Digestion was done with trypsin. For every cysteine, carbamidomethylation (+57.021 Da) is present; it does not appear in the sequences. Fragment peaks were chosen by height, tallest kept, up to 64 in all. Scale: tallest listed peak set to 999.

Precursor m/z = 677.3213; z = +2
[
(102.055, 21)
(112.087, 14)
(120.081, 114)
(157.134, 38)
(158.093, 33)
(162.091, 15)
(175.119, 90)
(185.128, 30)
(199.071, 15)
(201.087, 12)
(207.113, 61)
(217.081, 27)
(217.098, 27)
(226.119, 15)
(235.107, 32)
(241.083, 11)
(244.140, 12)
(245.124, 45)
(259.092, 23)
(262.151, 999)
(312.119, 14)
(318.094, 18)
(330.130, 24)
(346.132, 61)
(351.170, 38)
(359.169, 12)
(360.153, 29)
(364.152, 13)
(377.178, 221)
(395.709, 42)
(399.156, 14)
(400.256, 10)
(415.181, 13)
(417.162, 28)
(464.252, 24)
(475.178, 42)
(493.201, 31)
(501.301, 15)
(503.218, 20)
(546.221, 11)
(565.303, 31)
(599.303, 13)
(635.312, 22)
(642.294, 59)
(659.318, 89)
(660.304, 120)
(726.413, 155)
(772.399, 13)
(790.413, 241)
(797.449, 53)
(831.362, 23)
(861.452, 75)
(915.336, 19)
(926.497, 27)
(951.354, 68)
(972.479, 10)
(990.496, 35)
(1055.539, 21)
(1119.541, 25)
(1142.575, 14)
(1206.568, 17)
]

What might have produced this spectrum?
FSEEAPQTLGM[Oxidation]K
Match probability: 99%
Alternatives: none in contention

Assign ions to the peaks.
351.170 is y3, 464.252 is y4, 565.303 is y5, 790.413 is y7, 395.709 is y7(2+), 861.452 is y8, 990.496 is y9, 1119.541 is y10, 1206.568 is y11, 235.107 is b2, 364.152 is b3, 493.201 is b4, 400.256 is y4-CH4SO, 501.301 is y5-CH4SO, 726.413 is y7-CH4SO, 772.399 is y7-H2O, 797.449 is y8-CH4SO, 926.497 is y9-CH4SO, 972.479 is y9-H2O, 1055.539 is y10-CH4SO, 1142.575 is y11-CH4SO, 217.098 is b2-H2O, 475.178 is b4-H2O, 546.221 is b5-H2O, 207.113 is a2, 312.119 is internal EEA-H2O, 330.130 is internal EEA, 417.162 is internal SEEA, 102.055 is E immonium, 120.081 is F immonium